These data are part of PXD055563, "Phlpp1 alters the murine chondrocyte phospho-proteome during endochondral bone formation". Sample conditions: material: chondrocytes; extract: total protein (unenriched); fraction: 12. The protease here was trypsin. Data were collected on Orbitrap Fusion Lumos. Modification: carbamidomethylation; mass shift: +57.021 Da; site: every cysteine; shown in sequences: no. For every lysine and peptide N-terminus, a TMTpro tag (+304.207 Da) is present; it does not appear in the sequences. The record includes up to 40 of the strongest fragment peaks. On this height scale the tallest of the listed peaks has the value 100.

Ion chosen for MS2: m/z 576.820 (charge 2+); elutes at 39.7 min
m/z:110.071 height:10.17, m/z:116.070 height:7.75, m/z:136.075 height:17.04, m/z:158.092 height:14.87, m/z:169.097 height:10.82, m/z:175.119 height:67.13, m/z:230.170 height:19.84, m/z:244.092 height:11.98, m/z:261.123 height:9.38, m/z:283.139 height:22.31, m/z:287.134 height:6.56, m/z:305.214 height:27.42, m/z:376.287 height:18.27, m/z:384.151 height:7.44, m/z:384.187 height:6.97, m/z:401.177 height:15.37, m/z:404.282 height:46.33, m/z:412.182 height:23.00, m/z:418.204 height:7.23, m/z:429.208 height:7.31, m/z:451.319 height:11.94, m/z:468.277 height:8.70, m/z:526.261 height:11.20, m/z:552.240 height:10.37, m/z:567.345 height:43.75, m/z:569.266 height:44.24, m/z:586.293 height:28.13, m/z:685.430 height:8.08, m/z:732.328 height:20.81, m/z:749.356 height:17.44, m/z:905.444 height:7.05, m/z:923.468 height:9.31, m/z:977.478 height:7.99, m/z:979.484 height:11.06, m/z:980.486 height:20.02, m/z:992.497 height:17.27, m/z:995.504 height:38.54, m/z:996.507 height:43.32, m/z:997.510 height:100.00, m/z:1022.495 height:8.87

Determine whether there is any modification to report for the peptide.
None.

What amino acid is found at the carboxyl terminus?
R = arginine.

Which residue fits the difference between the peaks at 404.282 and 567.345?
The gap amounts to 163.063; the matching residue is tyrosine (Y) at residue mass 163.063.

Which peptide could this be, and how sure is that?
VYPANER (confident)

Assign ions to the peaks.
136.08 [imm Y], 158.09 [y1-NH3], 169.10 [internal PA], 175.12 [y1], 244.09 [internal NE], 261.12 [internal YP], 283.14 [internal PAN], 287.13 [y2-NH3], 305.21 [tag ion], 376.29 [a1], 401.18 [y3-NH3], 404.28 [b1], 412.18 [internal PANE], 418.20 [y3], 567.35 [b2], 569.27 [y5-NH3], 586.29 [y5], 732.33 [y6-NH3], 749.36 [y6]

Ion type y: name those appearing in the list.
y1, y3, y5 and y6.

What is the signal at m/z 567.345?
The ion b2 gives the peak at m/z 567.345; it corresponds to the first 2 residues (VY), charge 1+.

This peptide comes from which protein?
Rab GTPase-activating protein 1-like (Rabgap1l, A6H6A9), residues 416 to 422.